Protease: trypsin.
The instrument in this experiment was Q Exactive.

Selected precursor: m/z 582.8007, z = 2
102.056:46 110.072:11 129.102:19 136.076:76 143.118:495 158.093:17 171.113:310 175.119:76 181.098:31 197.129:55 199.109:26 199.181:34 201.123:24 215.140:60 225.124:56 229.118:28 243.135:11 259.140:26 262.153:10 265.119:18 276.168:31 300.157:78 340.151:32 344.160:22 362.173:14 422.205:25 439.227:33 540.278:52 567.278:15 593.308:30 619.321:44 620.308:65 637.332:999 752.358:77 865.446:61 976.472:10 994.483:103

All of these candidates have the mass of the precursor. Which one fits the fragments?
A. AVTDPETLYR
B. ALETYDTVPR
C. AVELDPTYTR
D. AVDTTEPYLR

Option C: AVELDPTYTR. b and y ions matched: 3 for A, 1 for B, 10 for C and 3 for D.

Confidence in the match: very strong, 99%
Fragment assignments:
* 637.332 = y5
* 143.118 = a2
* 171.113 = b2
* 994.483 = y8
* 300.157 = b3
* 752.358 = y6
* 175.119 = y1
* 136.076 = Y immonium
* 620.308 = y5-NH3
* 865.446 = y7
* 215.140 = int(EL-CO)
* 225.124 = int(EL-H2O)
* 540.278 = y4
* 102.056 = E immonium
* 619.321 = y5-H2O
* 439.227 = y3
* 181.098 = int(PT-H2O)
* 276.168 = y2
* 229.118 = int(VE)
* 259.140 = y2-NH3
* 199.109 = int(PT)
* 422.205 = y3-NH3
* 201.123 = int(VE-CO)
* 344.160 = int(PTY-H2O)
* 265.119 = int(TY)
* 158.093 = y1-NH3
* 362.173 = int(PTY)
* 243.135 = int(EL)
* 976.472 = y8-H2O